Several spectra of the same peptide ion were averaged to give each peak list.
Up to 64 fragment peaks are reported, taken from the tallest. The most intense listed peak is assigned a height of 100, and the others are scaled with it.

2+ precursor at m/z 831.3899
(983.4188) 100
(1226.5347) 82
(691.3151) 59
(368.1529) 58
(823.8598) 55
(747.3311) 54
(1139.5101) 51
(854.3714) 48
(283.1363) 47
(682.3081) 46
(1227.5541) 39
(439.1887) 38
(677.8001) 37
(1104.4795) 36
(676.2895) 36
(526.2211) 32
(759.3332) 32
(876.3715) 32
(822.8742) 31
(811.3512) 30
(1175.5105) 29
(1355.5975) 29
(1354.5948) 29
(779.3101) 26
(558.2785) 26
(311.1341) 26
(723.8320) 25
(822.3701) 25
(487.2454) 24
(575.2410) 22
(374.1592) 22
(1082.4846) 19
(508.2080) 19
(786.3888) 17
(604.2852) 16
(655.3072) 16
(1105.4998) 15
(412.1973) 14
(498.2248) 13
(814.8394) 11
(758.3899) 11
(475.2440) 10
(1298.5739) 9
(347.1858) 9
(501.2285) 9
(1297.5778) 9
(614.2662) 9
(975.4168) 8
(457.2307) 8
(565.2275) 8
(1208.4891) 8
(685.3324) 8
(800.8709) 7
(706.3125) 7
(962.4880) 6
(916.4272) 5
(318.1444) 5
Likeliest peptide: SQTGLADLEATNDNGR
P(correct): 99%
Next best: -
Modifications: none
Elemental formula: C65H108N22O29
Theoretical neutral mass: 1660.7653 Da
Intensity explained: 29%
Backbone bonds with an ion: 8 of 15
Matched peaks: y7 747.33 | y10 1104.48 | y6 676.29 | y8 876.37 | precursor-17^2 822.87 | y11 1175.51 | b6 558.28 | y14^2 723.83 | precursor-18^2 822.37 | b5 487.25 | y5 575.24 | b4 374.16 | b8 786.39 | b7-18 655.31 | y10 13C 1105.50 | a8 758.39 | b13-18 1298.57

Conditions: Biological source: Zea mays. MS/MS fragmentation: CID.